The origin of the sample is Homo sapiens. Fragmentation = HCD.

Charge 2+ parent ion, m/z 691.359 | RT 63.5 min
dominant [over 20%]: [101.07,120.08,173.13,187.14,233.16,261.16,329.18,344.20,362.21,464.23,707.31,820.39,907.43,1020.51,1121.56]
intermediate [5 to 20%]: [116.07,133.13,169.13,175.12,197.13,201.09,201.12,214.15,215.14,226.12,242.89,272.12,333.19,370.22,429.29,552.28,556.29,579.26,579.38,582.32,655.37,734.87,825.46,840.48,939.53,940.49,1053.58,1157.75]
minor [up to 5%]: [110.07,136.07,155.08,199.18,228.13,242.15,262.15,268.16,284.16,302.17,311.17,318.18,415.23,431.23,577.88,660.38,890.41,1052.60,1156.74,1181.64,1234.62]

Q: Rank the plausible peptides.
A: FLTLSLQDMASR 0.99

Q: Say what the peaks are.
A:
ion	m/z
immonium Q	101.07
immonium F	120.08
LS-CO internal	173.13
y1	175.12
LT-CO internal	187.14
LT-H2O internal	197.13
LS internal	201.12
LQ-CO internal	214.15
LT internal	215.14
a2	233.16
LQ internal	242.15
b2	261.16
y2	262.15
TLS-H2O internal	284.16
TLS internal	302.17
SLQ-H2O internal	311.17
SLQ internal	329.18
y3	333.19
b3-H2O	344.20
b3	362.21
y4	464.23
y10-H2O 2+	552.28
y5	579.26
y6	707.31
y7	820.39
y8-NH3	890.41
y8	907.43
y9	1020.51
y10	1121.56

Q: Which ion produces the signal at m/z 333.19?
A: m/z 333.19: y3, the last 3 residues (ASR), charge 1+.